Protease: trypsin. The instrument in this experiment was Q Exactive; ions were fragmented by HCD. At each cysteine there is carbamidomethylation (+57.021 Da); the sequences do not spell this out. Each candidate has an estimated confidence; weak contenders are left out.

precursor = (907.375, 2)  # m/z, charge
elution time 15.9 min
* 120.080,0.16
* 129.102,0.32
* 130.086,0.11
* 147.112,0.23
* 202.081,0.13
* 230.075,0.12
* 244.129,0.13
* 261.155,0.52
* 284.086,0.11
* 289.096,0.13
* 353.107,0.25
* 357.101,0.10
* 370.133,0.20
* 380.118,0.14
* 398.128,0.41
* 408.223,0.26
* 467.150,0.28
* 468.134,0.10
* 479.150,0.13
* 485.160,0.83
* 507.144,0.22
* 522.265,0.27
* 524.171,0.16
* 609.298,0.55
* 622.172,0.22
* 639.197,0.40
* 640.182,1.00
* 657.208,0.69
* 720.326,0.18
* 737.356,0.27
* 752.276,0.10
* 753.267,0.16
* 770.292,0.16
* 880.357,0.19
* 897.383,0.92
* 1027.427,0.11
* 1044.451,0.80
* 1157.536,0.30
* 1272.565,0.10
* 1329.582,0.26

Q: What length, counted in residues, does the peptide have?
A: It has 16 residues.

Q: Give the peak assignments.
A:
* 120.080 = imm. F
* 129.102 = y(1)-H2O
* 130.086 = y(1)-NH3
* 147.112 = y(1)
* 202.081 = NS internal
* 230.075 = DN internal
* 244.129 = y(2)-NH3
* 261.155 = y(2)
* 284.086 = b(3)
* 289.096 = CQ internal
* 370.133 = a(4)
* 380.118 = b(4)-H2O
* 398.128 = b(4)
* 408.223 = y(3)
* 467.150 = b(5)-H2O
* 468.134 = b(5)-NH3
* 485.160 = b(5)
* 522.265 = y(4)
* 524.171 = b(6)-H2O
* 609.298 = y(5)
* 639.197 = b(7)-H2O
* 640.182 = b(7)-NH3
* 657.208 = b(7)
* 720.326 = y(6)-NH3
* 737.356 = y(6)
* 752.276 = b(8)-H2O
* 753.267 = b(8)-NH3
* 770.292 = b(8)
* 880.357 = y(7)-NH3
* 897.383 = y(7)
* 1027.427 = y(8)-NH3
* 1044.451 = y(8)
* 1157.536 = y(9)
* 1272.565 = y(10)
* 1329.582 = y(11)

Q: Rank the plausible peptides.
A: (-17.03)-QGDNSGDLFCQSNFNK [secure, 99%]

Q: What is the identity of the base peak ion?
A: m/z 640.182 is assigned as b(7)-NH3, that is, the first 7 residues (QGDNSGD), charge 1+ after loss of ammonia.

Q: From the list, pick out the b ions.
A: b3, b4, b5, b7 and b8.